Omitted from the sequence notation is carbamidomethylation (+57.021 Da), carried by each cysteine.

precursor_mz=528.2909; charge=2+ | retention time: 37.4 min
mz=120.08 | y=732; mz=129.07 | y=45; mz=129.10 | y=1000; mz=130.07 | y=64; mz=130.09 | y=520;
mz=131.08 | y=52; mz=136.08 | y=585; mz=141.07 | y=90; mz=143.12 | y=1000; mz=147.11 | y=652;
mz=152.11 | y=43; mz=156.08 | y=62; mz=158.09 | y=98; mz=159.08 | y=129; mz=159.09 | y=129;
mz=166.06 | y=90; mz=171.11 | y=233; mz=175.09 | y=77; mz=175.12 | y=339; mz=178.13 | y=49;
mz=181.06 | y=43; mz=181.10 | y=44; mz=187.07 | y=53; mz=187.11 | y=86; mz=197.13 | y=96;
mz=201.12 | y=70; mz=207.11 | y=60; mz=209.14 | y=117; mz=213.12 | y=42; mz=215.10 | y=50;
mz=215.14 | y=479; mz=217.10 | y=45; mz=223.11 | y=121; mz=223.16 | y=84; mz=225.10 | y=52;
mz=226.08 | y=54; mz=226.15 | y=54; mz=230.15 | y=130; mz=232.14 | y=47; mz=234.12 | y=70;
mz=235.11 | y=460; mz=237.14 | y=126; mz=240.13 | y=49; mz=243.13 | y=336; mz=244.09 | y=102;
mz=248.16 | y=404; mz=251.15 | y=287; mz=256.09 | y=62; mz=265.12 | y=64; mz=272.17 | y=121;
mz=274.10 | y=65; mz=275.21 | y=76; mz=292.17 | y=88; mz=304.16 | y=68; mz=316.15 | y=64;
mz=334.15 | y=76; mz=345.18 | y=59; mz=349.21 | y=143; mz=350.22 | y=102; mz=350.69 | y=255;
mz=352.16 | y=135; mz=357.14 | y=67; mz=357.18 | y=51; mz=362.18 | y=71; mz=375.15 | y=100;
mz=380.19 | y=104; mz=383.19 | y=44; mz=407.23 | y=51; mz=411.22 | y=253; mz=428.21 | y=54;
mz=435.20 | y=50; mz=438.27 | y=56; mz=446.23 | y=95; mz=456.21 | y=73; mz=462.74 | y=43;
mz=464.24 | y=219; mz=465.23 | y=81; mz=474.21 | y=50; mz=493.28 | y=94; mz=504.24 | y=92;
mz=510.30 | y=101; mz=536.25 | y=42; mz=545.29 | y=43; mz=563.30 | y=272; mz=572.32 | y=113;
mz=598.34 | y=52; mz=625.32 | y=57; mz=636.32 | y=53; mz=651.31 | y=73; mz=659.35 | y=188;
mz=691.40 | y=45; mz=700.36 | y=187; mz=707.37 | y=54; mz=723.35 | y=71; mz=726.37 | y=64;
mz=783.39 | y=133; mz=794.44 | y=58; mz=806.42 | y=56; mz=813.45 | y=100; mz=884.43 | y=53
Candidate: LELHVDTTK (99%)
Chemical formula: C46H78N12O16
Calculated monoisotopic mass: 1054.5659 Da
Intensity explained: 39%
Backbone bonds with an ion: 7 of 8
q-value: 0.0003
Neutral mass: 1054.567 Da
Order taken from the database: L1-E2
Peak annotations: y(1) at 147.11 | y(2) at 248.16 | y(3) at 349.21 | y(4) at 464.24 | y(5) at 563.30 | y(6) at 700.36 | y(6)²⁺ at 350.69 | y(7) at 813.45 | y(7)²⁺ at 407.23 | b(2) at 243.13 | b(4) at 493.28 | b(6) at 707.37 | y(1)-H2O at 129.10 | y(1)-NH3 at 130.09 | y(2)-H2O at 230.15 | y(4)-H2O at 446.23 | y(5)-H2O at 545.29 | y(8)-H2O²⁺ at 462.74 | a(2) at 215.14 | internal VDT at 316.15 | internal LHV at 350.22 | internal HVD at 352.16 | internal ELH-H2O at 362.18 | internal ELH at 380.19

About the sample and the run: The proteins had been digested by trypsin. Run on Q Exactive, fragmented with HCD.